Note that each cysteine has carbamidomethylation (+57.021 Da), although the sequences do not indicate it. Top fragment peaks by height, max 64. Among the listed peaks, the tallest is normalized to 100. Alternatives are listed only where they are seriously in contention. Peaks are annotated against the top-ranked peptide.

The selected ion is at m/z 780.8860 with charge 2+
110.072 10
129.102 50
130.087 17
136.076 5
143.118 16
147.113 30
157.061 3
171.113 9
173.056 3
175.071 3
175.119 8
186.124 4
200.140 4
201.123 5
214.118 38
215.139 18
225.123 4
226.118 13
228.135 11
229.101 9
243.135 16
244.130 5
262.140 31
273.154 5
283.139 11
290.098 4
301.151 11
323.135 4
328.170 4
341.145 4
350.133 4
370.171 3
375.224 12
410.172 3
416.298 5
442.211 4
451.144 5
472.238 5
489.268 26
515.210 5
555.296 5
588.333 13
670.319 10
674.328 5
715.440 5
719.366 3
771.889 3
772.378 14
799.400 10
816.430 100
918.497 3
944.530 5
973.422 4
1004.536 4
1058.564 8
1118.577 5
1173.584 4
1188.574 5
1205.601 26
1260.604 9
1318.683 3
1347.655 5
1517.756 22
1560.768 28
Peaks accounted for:
y1	147.113
y2	262.140
y3	375.224
y4	489.268
y5	588.333
y6	719.366
y7	816.430
y8	944.530
y9	1058.564
y10	1173.584
y11	1260.604
y12	1347.655
y12^2+	674.328
b2	214.118
b3	301.151
b9	973.422
y1-H2O	129.102
y1-NH3	130.087
y2-H2O	244.130
y4-NH3	472.238
y7-NH3	799.400
b3-H2O	283.139
b4-H2O	370.171
a2	186.124
a3	273.154
precursor-H2O^2+	771.889
precursor-NH3^2+	772.378
precursor	1560.768
SS-H2O internal	157.061
SS internal	175.071
NL-CO internal	200.140
LS internal	201.123
NL internal	228.135
PM internal	229.101
SSD internal	290.098
PMV internal	328.170
PMVN internal	442.211
PMVNL internal	555.296
PMVNLD internal	670.319
Candidates, best first:
1. (carb)-GLSSDNKPMVNLDK	85%
Calculated mass: 1559.7614 Da | Error: -2.5 ppm | From protein: SAP domain-containing ribonucleoprotein (SARNP, P82979) | Position in protein: 136-149 | Residues whose order the peaks leave open: G1-L2

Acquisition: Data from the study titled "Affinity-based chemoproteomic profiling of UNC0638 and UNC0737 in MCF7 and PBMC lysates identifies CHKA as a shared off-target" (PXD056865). Sample: Homo sapiens. Experimental condition: strain: MCF7; material: whole cell lysate; extract: affinity pull-down on immobilised UNC0965 (biotinylated UNC0638). Protease: trypsin. Tandem mass spectra were obtained on Q Exactive. Charge deconvolution was applied to those fragments whose charge was readable.